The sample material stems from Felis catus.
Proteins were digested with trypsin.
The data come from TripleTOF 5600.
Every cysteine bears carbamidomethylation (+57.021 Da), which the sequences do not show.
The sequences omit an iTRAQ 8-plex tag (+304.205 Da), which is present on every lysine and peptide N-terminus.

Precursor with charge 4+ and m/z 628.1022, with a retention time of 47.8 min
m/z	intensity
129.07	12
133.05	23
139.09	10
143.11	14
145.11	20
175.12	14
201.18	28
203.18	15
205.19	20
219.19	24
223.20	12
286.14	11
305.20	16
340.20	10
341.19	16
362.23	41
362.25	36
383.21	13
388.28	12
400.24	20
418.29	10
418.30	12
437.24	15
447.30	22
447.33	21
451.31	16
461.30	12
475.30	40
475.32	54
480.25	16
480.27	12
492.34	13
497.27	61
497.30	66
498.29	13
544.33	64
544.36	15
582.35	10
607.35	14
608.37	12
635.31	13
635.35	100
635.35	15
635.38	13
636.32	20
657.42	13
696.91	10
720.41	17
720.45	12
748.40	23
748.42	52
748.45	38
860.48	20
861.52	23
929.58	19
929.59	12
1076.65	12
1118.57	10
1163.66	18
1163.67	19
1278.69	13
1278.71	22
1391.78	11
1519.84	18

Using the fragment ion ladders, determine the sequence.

For precursor m/z 628.1022 and charge 4+: neutral mass 2508.380 Da.

The y-ion series, read from the C-terminus, with a start of 19.018 (water plus a proton):
y1 175.12: +156.10 = R
y3 400.24: +225.12 = a gap (could be P + Q, in either order)
y5 929.58: +529.34 = a gap (could be K(+304.21) + P, in either order)
y6 1076.65: +147.07 = F
y7 1163.67: +87.02 = S
y8 1278.71: +115.04 = D
y9 1391.78: +113.07 = L/I
y10 1519.84: +128.06 = Q
Step from the last y ion to MH+: 989.55 = a gap that this step does not resolve

With a proton (1.007) as the starting point, the b ladder from the N-terminus reads:
b1 362.23: +361.22 = G with the terminal +304.21
b2 475.32: +113.09 = L/I
b3 635.35: +160.03 = C(+57.02)
b4 748.42: +113.07 = L/I
b5 861.52: +113.10 = L/I

The complement of y 1519.84 lies 129.03 from b 861.52: E

Combined: GLCLLEQLDSF(529.34 Da)(225.12 Da)R. These steps give only the mass of each gap. Each L may be isoleucine.

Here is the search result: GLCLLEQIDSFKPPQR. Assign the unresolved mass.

K(+304.21)P accounts for the 529.34 gap (calc. 529.353).
PQ accounts for the 225.12 gap (calc. 225.111).
The peptide's calculated mass is 2508.398 Da.

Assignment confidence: very high
Fragment assignments:
mz,ion
175.12,y1
400.24,y3
929.58,y5
1076.65,y6
1163.67,y7
582.35,y7^2
1278.71,y8
1391.78,y9
1519.84,y10
362.23,b1
475.32,b2
635.35,b3
748.42,b4
861.52,b5
383.21,y3-NH3
480.27,y4-NH3
447.33,a2
607.35,a3